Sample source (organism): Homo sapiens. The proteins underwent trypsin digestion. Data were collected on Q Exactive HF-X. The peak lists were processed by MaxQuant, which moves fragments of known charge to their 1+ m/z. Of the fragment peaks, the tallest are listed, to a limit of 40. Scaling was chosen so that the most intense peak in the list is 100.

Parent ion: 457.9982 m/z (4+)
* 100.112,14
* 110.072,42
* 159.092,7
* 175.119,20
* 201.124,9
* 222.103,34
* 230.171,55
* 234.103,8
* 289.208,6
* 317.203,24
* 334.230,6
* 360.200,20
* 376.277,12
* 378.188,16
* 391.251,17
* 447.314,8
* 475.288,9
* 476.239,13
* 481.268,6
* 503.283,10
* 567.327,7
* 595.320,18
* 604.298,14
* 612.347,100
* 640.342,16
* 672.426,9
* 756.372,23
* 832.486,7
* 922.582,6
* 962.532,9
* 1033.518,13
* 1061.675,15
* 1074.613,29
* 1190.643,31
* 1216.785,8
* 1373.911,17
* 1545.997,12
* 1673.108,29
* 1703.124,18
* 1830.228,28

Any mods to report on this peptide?
Affirmative: a TMT 6/10/11-plex tag on the N-terminus and a TMT 6/10/11-plex tag on K7.

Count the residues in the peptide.
11 residues.

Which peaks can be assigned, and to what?
ion	m/z
immonium H	110.072
immonium W	159.092
y1	175.119
intact tag	230.171
a1	289.208
b1	317.203
y3	360.200
b4^2	378.188
a2	475.288
y6^2	481.268
b2	503.283
y8^2	595.320
a3	612.347
b3	640.342
y5	832.486
y7	1074.613

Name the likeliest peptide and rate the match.
  (tmt)-SWHDIEK(tmt)DNAR, 0.99